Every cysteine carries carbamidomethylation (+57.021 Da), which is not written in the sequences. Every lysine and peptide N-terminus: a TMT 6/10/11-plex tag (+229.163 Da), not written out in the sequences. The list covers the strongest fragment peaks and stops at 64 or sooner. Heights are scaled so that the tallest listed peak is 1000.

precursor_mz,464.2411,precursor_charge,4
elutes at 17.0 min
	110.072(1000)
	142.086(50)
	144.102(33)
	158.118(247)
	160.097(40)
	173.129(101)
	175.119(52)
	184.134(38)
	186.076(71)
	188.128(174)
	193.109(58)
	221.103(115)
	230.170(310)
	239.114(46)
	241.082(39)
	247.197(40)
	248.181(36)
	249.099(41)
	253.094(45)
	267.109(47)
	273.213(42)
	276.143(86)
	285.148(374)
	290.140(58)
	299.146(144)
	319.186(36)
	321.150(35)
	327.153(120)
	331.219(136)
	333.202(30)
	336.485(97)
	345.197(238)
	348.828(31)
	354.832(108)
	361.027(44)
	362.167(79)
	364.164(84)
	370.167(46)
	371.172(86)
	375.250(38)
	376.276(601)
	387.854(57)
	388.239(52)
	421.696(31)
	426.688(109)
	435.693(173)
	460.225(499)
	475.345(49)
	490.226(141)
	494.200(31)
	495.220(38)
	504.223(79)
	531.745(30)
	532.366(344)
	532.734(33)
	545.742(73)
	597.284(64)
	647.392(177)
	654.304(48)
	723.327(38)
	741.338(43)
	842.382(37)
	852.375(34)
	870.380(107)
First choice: DDHGSEHTVDGVK (0.99)
Modifications: only the fixed ones; Formula: C72[13C]8H126N20[15N]2O28; Precursor error: +1.7 ppm; Intensity explained: 66%; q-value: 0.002; Taxon: Mus musculus; Cleavage: one end was not made by the enzyme; Residues the ladder does not order: none
Ions assigned: y1 +K = 376.276; y2 +V = 475.345; y3 +G = 532.366; y4 +D = 647.392; b1 +D = 345.197; b2 +D = 460.225; b3 +H = 597.284; b3(2+) = 299.146; b4 +G = 654.304; b5 +S = 741.338; b5(2+) = 371.172; b6 +E = 870.380; b6(2+) = 435.693; b7(2+) +H = 504.223; b7(3+) = 336.485; b8(3+) +T = 370.167; b3-H2O(2+) = 290.140; b5-H2O = 723.327; b5-H2O(2+) = 362.167; b6-H2O = 852.375; b6-H2O(2+) = 426.688; b7-H2O(2+) = 495.220; b8-H2O(2+) = 545.742; a6 = 842.382; int HT-H2O = 221.103; int HT = 239.114; int EH-H2O = 249.099; int DH = 253.094; int EH = 267.109; imm. H = 110.072; cleaved tag = 230.170

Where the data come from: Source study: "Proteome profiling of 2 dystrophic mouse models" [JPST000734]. The sample was prepared from Mus musculus. Experimental condition: strain: C57BL/6 background; material: tibialis anterior muscle; health: mixed: healthy and Duchenne muscular dystrophy models; time: 80 weeks of age; multiplexed genotypes: wild type, mdx, mdx52 (3 mice each); fraction: IEF fraction 47. Proteins were digested with trypsin. Instrument and fragmentation method: Q Exactive, HCD.